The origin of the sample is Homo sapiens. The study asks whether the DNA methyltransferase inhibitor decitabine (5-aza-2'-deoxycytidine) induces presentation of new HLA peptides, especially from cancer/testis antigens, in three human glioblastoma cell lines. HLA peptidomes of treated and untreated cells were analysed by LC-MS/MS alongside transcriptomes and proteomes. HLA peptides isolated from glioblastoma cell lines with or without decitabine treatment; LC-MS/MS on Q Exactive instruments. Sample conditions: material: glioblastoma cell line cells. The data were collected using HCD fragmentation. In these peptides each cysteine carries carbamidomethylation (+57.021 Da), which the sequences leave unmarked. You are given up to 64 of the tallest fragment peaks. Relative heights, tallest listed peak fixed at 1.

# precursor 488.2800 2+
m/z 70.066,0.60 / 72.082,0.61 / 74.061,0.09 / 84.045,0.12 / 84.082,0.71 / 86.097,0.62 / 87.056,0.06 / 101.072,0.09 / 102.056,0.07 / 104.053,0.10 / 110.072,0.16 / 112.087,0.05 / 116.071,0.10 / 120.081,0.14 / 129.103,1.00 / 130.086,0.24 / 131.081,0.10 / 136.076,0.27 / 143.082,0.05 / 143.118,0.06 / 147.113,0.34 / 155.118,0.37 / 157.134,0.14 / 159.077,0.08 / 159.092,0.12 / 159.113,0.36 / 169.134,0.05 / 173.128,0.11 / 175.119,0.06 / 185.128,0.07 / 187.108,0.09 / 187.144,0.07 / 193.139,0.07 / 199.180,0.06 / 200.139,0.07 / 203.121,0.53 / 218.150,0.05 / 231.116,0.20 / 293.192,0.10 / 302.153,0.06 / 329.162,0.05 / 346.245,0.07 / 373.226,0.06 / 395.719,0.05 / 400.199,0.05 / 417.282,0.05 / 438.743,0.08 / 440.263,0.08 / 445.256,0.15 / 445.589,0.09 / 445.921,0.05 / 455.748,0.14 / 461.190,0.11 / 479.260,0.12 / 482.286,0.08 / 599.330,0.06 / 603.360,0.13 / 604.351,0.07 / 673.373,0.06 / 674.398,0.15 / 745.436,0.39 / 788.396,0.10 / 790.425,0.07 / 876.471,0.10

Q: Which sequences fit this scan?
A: VMAAWAKAK [good]

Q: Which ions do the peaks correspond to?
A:
147.113  y1+
218.150  y2+
346.245  y3+
417.282  y4+
603.360  y5+
674.398  y6+
745.436  y7+
373.226  y7++
876.471  y8+
438.743  y8++
231.116  b2+
302.153  b3+
129.103  y1-H2O+
130.086  y1-NH3+
200.139  y2-H2O+
203.121  a2+
329.162  internal AAW
400.199  internal AAWA
72.082  Imm-V
84.082  Imm-K-NH3
104.053  Imm-M
159.092  Imm-W

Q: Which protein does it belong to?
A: Coiled-coil domain-containing protein 71 (CCDC71, Q8IV32), residues 335 to 343.